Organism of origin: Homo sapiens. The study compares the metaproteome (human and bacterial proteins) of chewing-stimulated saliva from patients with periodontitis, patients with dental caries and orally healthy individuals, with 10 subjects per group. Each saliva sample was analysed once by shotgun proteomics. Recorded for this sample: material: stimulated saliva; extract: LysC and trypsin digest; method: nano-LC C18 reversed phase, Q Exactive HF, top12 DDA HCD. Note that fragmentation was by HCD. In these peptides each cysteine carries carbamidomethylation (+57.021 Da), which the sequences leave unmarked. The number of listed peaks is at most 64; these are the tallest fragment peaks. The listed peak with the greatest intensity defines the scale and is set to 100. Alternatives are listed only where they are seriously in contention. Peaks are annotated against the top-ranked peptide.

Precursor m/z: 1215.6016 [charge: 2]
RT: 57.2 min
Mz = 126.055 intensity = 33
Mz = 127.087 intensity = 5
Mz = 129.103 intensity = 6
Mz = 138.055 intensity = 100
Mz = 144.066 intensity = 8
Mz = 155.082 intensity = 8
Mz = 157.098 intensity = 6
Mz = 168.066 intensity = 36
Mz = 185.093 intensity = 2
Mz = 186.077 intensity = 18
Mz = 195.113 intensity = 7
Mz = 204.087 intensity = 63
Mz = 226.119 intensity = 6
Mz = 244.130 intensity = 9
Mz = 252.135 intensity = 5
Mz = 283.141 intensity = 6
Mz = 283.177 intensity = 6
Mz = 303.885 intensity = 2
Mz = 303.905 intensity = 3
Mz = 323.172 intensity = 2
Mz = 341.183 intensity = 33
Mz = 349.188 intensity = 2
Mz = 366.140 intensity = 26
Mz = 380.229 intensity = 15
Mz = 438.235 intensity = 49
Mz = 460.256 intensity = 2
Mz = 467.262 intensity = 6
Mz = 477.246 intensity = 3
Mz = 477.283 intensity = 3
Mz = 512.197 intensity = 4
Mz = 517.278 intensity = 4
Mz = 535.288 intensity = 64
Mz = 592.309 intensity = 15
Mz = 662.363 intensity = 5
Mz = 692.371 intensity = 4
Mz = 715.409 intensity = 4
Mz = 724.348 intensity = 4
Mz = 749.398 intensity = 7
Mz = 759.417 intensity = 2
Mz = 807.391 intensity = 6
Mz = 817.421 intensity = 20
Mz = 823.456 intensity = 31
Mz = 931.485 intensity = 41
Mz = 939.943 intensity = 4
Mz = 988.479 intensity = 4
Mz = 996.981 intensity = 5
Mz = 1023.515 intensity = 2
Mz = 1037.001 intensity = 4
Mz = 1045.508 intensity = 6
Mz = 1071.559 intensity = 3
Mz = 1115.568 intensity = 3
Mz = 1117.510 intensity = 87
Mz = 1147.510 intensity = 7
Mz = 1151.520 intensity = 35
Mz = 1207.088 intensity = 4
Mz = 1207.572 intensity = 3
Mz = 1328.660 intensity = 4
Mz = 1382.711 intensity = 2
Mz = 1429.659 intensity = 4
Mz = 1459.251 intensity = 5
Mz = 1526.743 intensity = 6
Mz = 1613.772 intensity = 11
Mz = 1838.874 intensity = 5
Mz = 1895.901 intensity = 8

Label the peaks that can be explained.
a2	157.10
b2	185.09
y3-H2O	226.12
y3	244.13
int(PPG)	252.14
int(PQG)	283.14
int(PGK)	283.18
y4-H2O	323.17
y4	341.18
int(GPPP)	349.19
int(PPGK)	380.23
y5	438.24
int(PPPPA)	460.26
b5	467.26
int(PQGPP)	477.25
int(PPGKP)	477.28
y6	535.29
y7	592.31
b7	692.37
b8	749.40
b16^2+	807.39
y9	817.42
b19-NH3^2+	939.94
b20^2+	996.98
b21-NH3^2+	1037.00
y11	1045.51
b11	1071.56
prec-NH3^2+	1207.09
b13	1328.66
b16	1613.77
b18	1838.87
b19	1895.90

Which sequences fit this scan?
SPPGKPQGPPQQEGNNPQGPPPPAG, probability 98%

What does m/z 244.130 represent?
m/z: 244.130 | Ion: y3 | Description: the last 3 residues (PAG), charge 1+

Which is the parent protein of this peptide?
Basic salivary proline-rich protein 2 (PRB2, P02812), residues 361 to 385 (other genes whose proteins hold it: 1).

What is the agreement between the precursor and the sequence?
The calculated m/z is 1215.5935, so the error is +6.7 ppm.